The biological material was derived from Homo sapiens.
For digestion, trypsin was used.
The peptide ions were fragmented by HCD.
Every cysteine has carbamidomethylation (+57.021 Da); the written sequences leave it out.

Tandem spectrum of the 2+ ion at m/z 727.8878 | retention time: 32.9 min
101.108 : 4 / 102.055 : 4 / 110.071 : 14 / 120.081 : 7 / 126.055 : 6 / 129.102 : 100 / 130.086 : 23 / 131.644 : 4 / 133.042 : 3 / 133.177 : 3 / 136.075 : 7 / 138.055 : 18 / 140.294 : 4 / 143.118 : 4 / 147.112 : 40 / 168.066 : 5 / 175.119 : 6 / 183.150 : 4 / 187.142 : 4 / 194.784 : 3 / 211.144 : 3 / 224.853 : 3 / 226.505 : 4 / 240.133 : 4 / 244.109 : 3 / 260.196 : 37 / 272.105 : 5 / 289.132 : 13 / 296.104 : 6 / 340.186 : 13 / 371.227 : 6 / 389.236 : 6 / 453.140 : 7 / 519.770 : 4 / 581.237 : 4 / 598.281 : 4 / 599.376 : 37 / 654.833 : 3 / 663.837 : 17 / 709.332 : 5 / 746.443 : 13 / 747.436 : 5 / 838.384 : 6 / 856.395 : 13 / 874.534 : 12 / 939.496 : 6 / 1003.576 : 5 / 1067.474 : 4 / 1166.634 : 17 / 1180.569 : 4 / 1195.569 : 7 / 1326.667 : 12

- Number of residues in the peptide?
  11 residues long.

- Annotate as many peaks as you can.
  y(1) +K	147.112
y(2) +L	260.196
y(3) +E	389.236
y(5) +PL	599.376
y(6) +F	746.443
y(7) +K	874.534
y(8) +E	1003.576
y(9) +Y	1166.634
y(10) +C	1326.667
y(10)++	663.837
b(2) +KC	289.132
b(4) +YE	581.237
b(5) +K	709.332
b(6) +F	856.395
b(9) +PLE	1195.569
b(9)++	598.281
b(10)++ +L	654.833
y(1)-H2O	129.102
y(1)-NH3	130.086
y(3)-H2O	371.227
b(2)-NH3	272.105
b(6)-H2O	838.384
a(1)	101.108
PL-CO internal	183.150
PL internal	211.144
PLE internal	340.186
CYE internal	453.140
Imm-E	102.055
Imm-F	120.081
Imm-C(cam)	133.042
Imm-Y	136.075

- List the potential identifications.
  - KCYEKFPLELK [secure]

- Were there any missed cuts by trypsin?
  Yes: after K1 and K5 (2 in all).